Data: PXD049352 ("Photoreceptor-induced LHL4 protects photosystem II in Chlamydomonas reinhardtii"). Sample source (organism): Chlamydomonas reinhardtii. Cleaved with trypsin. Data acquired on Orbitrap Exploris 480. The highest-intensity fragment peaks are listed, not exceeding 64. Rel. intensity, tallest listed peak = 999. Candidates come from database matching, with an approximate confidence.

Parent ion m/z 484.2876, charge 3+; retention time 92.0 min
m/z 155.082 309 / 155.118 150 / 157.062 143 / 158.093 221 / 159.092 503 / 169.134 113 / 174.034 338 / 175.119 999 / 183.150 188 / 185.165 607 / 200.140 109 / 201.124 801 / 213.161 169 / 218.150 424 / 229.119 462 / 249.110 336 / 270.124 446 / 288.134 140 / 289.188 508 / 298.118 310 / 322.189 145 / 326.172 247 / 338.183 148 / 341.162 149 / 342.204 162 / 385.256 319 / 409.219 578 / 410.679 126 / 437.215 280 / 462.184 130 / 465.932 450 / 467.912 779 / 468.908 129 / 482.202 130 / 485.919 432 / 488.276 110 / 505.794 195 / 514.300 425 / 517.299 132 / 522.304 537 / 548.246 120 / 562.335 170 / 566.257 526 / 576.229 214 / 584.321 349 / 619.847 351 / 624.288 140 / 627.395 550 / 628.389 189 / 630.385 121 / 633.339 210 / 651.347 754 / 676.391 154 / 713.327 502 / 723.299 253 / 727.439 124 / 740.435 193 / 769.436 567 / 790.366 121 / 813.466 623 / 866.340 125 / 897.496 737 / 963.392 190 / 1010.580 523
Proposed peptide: VLDILQK(cam)VFYR
Probability: 90%
Alternative assignments: none close
Modified residues: carbamidomethylation on K7
Mass error: +4.5 ppm
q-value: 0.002
Protein: Geranylgeranyl diphosphate reductase, chloroplastic (CHLRE_01g050950v5, A8HNE8)
Location: 415-425
Peak assignments: 175.119 = y1 +R, 338.183 = y2 +Y, 584.321 = y4 +VF, 769.436 = y5 +K(cam), 897.496 = y6 +Q, 1010.580 = y7 +L, 505.794 = y7(2+), 562.335 = y8(2+) +I, 619.847 = y9(2+) +D, 676.391 = y10(2+) +L, 213.161 = b2 +VL, 158.093 = y1-NH3, 185.165 = a2, 342.204 = internal LDI